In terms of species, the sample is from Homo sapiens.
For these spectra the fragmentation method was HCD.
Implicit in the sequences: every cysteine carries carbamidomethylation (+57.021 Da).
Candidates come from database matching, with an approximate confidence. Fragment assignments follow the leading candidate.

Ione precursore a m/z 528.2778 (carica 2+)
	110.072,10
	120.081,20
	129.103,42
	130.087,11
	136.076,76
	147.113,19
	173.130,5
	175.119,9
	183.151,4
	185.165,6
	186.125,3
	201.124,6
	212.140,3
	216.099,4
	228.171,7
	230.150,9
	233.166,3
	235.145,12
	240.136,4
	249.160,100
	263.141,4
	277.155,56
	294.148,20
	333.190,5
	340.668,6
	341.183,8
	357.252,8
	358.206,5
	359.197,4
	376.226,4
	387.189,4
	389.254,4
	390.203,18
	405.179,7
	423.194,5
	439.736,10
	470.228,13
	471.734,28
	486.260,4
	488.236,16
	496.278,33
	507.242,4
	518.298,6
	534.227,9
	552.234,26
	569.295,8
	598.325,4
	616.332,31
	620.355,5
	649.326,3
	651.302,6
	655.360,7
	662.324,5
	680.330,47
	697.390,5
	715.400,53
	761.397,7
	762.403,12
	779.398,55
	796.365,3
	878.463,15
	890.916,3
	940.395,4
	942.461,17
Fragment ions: 129.103 -> y(1)-H2O | 130.087 -> y(1)-NH3 | 136.076 -> immonium Y | 147.113 -> y(1) | 228.171 -> internal VK | 230.150 -> y(2)-CH4SO | 235.145 -> internal YV-CO | 249.160 -> a(2) | 263.141 -> internal YV | 277.155 -> b(2) | 294.148 -> y(2) | 340.668 -> y(5) 2+ | 358.206 -> y(6)-CH4SO 2+ | 376.226 -> b(3) | 387.189 -> internal KEE | 390.203 -> y(6) 2+ | 405.179 -> y(3)-H2O | 423.194 -> y(3) | 439.736 -> y(7)-CH4SO 2+ | 471.734 -> y(7) 2+ | 486.260 -> internal VKEE | 488.236 -> y(4)-CH4SO | 496.278 -> precursor-CH4SO 2+ | 534.227 -> y(4)-H2O | 552.234 -> y(4) | 616.332 -> b(5)-NH3 | 662.324 -> y(5)-H2O | 680.330 -> y(5) | 715.400 -> y(6)-CH4SO | 762.403 -> b(6) | 779.398 -> y(6) | 878.463 -> y(7)-CH4SO | 942.461 -> y(7)
First choice: LYVKEEM(+15.99)K
Match probability: 99%
Modifications: oxidation on M7; Precursor error: +3.9 ppm; Measured neutral mass: 1054.541 Da; Order taken from the database: none